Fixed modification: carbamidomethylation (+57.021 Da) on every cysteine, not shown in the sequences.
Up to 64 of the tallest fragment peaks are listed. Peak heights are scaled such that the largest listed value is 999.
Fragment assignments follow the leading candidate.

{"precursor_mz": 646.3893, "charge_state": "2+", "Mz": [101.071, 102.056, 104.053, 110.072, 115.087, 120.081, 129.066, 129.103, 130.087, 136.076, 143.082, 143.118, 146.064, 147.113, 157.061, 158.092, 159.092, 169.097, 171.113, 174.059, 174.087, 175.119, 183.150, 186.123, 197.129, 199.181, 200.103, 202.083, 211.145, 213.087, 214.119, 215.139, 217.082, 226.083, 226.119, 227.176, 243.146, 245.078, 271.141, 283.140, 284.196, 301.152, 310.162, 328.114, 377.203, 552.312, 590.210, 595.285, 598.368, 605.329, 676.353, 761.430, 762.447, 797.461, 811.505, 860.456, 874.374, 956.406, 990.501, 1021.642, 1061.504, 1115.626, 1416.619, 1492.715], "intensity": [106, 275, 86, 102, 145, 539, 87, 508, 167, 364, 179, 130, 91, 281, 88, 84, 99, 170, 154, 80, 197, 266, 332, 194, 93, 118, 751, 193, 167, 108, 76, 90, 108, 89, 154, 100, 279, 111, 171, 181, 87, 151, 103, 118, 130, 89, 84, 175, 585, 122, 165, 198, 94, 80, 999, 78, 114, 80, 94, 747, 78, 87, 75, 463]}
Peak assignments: 811.51 y8 | 200.10 b3 | 1021.64 y10 | 129.10 y1-H2O | 147.11 y1 | 243.15 a4 | 283.14 int(PNA) | 143.08 b2 | 271.14 b4 | 130.09 y1-NH3 | 226.12 int(GAP) | 115.09 a2 | 552.31 int(PNALGV)
Possible peptides:
#1 AAGAPLPNALGVLK - probable, 90%
Calculated mass: 1290.7660 Da | Precursor error: -1.5 ppm | Explained intensity: 37% | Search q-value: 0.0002 | Protein: Trafficking protein particle complex subunit 11 domain-containing protein (Tb08.10J17.290, Q581B3) | Location: 66-79 | Residues whose order the peaks leave open: P5-L6, P7-L13

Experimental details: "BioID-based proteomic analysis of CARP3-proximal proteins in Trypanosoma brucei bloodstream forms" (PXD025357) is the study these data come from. The sample derives from Trypanosoma brucei. Protein cleavage by trypsin. The experiment used Q Exactive as its mass spectrometer. Where isotope peaks gave a fragment's charge, it was converted to its singly charged m/z.